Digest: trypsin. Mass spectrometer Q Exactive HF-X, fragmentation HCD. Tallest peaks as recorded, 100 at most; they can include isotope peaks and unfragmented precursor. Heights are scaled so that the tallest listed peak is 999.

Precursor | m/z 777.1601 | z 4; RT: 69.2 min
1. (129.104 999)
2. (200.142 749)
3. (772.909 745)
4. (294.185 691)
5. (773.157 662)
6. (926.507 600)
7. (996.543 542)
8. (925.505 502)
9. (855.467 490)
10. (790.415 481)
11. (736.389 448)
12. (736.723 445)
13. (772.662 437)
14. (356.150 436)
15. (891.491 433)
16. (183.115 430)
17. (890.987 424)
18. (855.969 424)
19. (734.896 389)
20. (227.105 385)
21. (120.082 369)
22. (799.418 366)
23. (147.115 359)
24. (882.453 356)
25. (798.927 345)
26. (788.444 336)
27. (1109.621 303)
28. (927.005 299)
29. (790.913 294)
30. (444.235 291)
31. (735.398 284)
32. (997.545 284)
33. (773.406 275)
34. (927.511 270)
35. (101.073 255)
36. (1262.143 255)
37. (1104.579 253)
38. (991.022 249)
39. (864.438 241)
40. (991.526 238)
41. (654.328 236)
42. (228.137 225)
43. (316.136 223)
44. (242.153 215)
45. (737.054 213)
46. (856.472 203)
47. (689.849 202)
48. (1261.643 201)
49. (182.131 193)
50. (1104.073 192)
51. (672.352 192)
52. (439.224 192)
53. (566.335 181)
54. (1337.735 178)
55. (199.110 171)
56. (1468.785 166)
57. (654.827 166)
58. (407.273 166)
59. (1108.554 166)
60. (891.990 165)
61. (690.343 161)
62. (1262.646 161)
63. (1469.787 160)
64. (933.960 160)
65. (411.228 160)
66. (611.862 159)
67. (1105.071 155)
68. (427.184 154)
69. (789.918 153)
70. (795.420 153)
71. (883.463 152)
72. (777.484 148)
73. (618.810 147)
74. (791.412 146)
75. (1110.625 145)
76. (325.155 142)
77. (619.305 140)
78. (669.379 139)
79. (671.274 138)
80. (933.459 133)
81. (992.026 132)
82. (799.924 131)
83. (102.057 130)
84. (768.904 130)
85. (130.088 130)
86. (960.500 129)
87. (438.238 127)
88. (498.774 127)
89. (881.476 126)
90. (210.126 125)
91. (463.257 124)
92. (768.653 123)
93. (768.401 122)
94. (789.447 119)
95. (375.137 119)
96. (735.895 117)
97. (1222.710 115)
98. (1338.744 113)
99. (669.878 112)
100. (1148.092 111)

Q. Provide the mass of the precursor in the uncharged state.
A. Computed: 3104.611 Da. Method: (m/z − 1.00728) × 4.

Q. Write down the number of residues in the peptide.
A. 27 amino acid residues.

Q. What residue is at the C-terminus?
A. Lysine [K].

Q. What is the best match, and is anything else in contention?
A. QVDLKPMSPEEAALQMDLLAHSFFIFK
Assignment confidence: confident, 99%
Also possible: n/a

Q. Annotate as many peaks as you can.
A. 129.104 -> y1-H2O; 200.142 -> a2; 772.909 -> precursor-NH3^4+; 294.185 -> y2; 773.157 -> precursor-NH3^4+ isotope; 926.507 -> y16^2+; 996.543 -> y8; 925.505 -> y7; 855.467 -> y14^2+; 790.415 -> y13-NH3^2+; 736.389 -> y19^3+; 736.723 -> y19^3+ isotope; 772.662 -> precursor-H2O^4+; 356.150 -> int(PEE); 891.491 -> y15^2+ isotope; 890.987 -> y15^2+; 855.969 -> y14^2+ isotope; 734.896 -> y12^2+; 227.105 -> int(PE); 120.082 -> immonium F; 147.115 -> y1; 882.453 -> b8-NH3; 798.927 -> y13^2+; 788.444 -> y6; 1109.621 -> y9; 927.005 -> y16^2+ isotope; 790.913 -> y13-NH3^2+ isotope; 444.235 -> int(KPMS); 735.398 -> y12^2+ isotope; 997.545 -> y8 isotope; 773.406 -> precursor-NH3^4+ 2nd isotope; 927.511 -> y16^2+ 2nd isotope; 101.073 -> a1; 1262.143 -> y22^2+ isotope; 1104.579 -> y19^2+ isotope; 991.022 -> y17^2+; 991.526 -> y17^2+ isotope; 654.328 -> b12-H2O^2+; 228.137 -> b2; 316.136 -> int(PMS); 242.153 -> int(LQ); 737.054 -> y19^3+ 2nd isotope; 856.472 -> y14^2+ 2nd isotope; 689.849 -> b13-H2O^2+; 1261.643 -> y22^2+; 1104.073 -> y19^2+; 439.224 -> b4-NH3; 566.335 -> b5-H2O; 1337.735 -> y11; 199.110 -> int(PE-CO); 1468.785 -> y12; 654.827 -> b12-H2O^2+ isotope; 407.273 -> y3; 1108.554 -> b10-NH3; 891.990 -> y15^2+ 2nd isotope; 1262.646 -> y22^2+ 2nd isotope; 1469.787 -> y12 isotope; 933.960 -> b17-H2O^2+ isotope; 611.862 -> y10^2+; 427.184 -> int(PEEA); 789.918 -> y13-H2O^2+; 795.420 -> b7-NH3; 883.463 -> b8-NH3 isotope; 618.810 -> b11-H2O^2+; 791.412 -> y13-NH3^2+ 2nd isotope; 1110.625 -> y9 isotope; 325.155 -> b3-H2O; 669.379 -> y11^2+; 933.459 -> b17-H2O^2+; 992.026 -> y17^2+ 2nd isotope; 102.057 -> immonium E; 130.088 -> y1-NH3; 438.238 -> b4-H2O; 498.774 -> y8^2+; 881.476 -> b8-H2O; 210.126 -> b2-H2O; 463.257 -> y7^2+; 789.447 -> y6 isotope; 375.137 -> int(QMD); 735.895 -> y12^2+ 2nd isotope; 1222.710 -> y10; 1338.744 -> y11 isotope; 669.878 -> y11^2+ isotope

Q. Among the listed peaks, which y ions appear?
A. y1, y2, y3, y6, y7, y8, y9, y10, y11, y12, y13, y14, y15, y16, y17, y19 and y22.

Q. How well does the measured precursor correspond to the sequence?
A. The theoretical value, m/z 777.1502, yields a relative error of +12.8 ppm.